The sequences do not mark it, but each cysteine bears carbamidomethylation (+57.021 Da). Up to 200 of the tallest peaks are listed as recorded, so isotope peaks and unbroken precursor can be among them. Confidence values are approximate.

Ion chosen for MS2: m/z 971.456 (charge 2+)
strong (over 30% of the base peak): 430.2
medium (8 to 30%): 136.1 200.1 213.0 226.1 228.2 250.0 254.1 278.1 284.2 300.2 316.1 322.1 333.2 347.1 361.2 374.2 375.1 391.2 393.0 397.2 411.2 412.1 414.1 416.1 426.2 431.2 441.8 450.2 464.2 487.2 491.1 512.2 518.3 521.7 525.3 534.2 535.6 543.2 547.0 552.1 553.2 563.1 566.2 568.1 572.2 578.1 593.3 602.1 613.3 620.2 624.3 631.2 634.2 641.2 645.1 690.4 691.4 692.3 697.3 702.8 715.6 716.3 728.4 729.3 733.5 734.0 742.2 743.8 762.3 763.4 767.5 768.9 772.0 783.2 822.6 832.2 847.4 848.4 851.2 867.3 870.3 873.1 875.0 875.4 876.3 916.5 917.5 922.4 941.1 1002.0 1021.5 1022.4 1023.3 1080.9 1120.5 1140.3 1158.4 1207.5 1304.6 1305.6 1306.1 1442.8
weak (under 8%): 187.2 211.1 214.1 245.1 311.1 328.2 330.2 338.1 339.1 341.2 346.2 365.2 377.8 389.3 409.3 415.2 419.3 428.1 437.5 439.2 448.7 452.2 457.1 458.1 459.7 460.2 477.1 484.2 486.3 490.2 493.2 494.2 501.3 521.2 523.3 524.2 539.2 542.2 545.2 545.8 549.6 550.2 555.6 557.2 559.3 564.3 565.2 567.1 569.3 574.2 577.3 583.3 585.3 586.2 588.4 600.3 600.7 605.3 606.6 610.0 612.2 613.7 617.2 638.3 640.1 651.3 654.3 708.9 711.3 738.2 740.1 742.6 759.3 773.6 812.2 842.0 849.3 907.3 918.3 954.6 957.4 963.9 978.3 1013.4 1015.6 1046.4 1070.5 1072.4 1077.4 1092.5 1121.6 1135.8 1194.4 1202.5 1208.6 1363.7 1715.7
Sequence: INYSCPSGFPEFLPGEK
How sure: very high, 99%
Mods: only the fixed ones
Molecular formula: C89H128N20O27S
Monoisotopic mass: 1940.8979 Da
Matched intensity: 18%
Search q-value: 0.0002
Taxon: Trichodesmium erythraeum
Precursor neutral mass: 1940.897 Da
Residues the ladder does not order: I1-N2, S4-C5, G8-F9, P10-E11, G15-K17
Assigned peaks: 333.2 y3, 430.2 y4, 543.2 y5, 690.4 y6, 916.5 y8, 1120.5 y10, 1207.5 y11, 1304.6 y12, 228.2 b2, 391.2 b3, 638.3 b5, 525.3 y5-H2O, 211.1 b2-NH3, 374.2 b3-NH3, 460.2 b4-H2O, 620.2 b5-H2O, 200.1 a2, 136.1 Imm-Y, 431.2 y4 13C, 1121.6 y10 13C, 1208.6 y11 13C

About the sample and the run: Species of origin: Trichodesmium erythraeum IMS101. The sample: strain: IMS101. Proteins were subjected to digestion with trypsin. MS instrument: Orbitrap Fusion. Expect fragment mass errors of up to 0.5 m/z.